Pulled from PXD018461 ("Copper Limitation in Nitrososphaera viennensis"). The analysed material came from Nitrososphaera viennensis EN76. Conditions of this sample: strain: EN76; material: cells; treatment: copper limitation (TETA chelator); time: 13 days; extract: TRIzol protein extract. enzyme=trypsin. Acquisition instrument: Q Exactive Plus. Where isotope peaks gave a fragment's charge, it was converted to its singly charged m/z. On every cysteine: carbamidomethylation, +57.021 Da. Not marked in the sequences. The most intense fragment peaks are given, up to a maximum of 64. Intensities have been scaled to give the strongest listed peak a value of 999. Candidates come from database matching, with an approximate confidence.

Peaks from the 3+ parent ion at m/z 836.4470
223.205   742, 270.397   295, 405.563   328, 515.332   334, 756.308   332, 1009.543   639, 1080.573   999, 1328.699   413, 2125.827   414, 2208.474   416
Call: FRPDSLIEGAIEVAEEVHAGLVR
Certainty: 60%
Measured neutral mass: 2506.319 Da
Matched peaks:
223.205   742 unassigned, 270.397   295 unassigned, 405.563   328 unassigned, 515.332   334 y5, 756.308   332 unassigned, 1009.543   639 y9, 1080.573   999 y10, 1328.699   413 b12, 2125.827   414 unassigned, 2208.474   416 unassigned